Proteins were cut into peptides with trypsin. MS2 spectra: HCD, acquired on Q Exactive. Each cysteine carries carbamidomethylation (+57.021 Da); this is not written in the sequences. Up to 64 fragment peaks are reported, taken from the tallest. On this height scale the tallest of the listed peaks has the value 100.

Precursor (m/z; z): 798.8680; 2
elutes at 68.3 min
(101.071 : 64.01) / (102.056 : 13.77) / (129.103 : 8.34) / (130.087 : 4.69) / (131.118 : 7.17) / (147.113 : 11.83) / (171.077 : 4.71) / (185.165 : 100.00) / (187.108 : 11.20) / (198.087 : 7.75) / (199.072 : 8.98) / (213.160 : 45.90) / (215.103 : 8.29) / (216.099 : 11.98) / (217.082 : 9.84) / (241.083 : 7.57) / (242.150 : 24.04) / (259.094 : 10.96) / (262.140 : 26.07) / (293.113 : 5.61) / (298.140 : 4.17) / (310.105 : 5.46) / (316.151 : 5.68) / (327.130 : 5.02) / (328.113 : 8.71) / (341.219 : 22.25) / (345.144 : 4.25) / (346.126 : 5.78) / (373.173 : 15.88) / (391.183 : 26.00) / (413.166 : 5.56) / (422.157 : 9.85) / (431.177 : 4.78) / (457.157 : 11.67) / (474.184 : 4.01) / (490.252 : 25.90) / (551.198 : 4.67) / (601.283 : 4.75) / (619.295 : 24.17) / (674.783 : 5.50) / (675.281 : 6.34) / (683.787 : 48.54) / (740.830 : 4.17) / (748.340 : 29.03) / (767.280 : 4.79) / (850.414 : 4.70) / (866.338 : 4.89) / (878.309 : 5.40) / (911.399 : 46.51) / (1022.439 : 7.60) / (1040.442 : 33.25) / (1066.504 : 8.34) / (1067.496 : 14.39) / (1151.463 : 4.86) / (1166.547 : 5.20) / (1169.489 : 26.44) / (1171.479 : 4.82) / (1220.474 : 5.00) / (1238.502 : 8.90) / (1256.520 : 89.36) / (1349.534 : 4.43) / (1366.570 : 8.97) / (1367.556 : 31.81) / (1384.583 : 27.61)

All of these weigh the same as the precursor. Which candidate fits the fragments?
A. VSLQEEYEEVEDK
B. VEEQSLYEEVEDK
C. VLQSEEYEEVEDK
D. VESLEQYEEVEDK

Option C.

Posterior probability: 0.99
Fragment ions:
- immonium Q, 101.071
- immonium E, 102.056
- y1-H2O, 129.103
- y1-NH3, 130.087
- y1, 147.113
- a2, 185.165
- int(QS-H2O), 198.087
- int(SE-H2O), 199.072
- b2, 213.160
- int(QS), 216.099
- int(SE), 217.082
- int(EE-H2O), 241.083
- int(LQ), 242.150
- int(EE), 259.094
- y2, 262.140
- int(EY), 293.113
- int(QSE-H2O), 327.130
- int(SEE-H2O), 328.113
- b3, 341.219
- int(QSE), 345.144
- int(SEE), 346.126
- y3-H2O, 373.173
- y3, 391.183
- int(EEY), 422.157
- int(QSEE), 474.184
- y4, 490.252
- int(EEYE), 551.198
- y5-H2O, 601.283
- y5, 619.295
- y11-H2O++, 683.787
- y12-NH3++, 740.830
- y6, 748.340
- y7, 911.399
- y8-H2O, 1022.439
- y8, 1040.442
- y9, 1169.489
- y10-H2O, 1238.502
- y10, 1256.520
- y11-H2O, 1366.570
- y11-NH3, 1367.556
- y11, 1384.583